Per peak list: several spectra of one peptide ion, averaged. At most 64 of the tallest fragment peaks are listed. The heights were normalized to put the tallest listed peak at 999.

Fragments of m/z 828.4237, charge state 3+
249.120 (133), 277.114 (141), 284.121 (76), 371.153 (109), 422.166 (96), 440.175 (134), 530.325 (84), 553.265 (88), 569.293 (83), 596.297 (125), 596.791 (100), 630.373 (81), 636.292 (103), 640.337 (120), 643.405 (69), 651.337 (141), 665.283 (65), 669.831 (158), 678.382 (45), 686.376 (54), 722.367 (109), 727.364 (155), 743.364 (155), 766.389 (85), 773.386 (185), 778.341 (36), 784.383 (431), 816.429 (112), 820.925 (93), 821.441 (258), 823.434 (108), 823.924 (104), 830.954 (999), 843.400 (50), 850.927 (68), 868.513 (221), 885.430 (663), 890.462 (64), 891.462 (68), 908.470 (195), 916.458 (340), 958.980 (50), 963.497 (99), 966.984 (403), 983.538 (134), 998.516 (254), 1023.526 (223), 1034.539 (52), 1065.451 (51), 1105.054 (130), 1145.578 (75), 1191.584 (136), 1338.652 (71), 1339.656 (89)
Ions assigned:
885.430,y9+
784.383,y8+
821.441,b8+
998.516,y10+
908.470,b9+
669.831,b13++
727.364,y7+
743.364,b14++
651.337,b6+
1191.584,b12+
596.297,b12++
640.337,y6+
371.153,internal SPAD
722.367,b7+
596.791,b12++ iso1
1339.656,b13+ iso1
569.293,y5+
284.121,internal PAD
1145.578,y11+
1338.652,b13+
891.462,b9-H2O+ iso1
890.462,b9-H2O+
Candidate: DVVTHVAVSPADFFITGSADGHLK, probability 0.99
Mods: none | Formula: C112H171N29O35 | Intensity explained: 44% | Bond coverage: 12 of 23 | Stretches of unproven order: D1-V6, P10-D12, D20-K24

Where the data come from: The sample material stems from Zea mays. Note that fragmentation was by CID.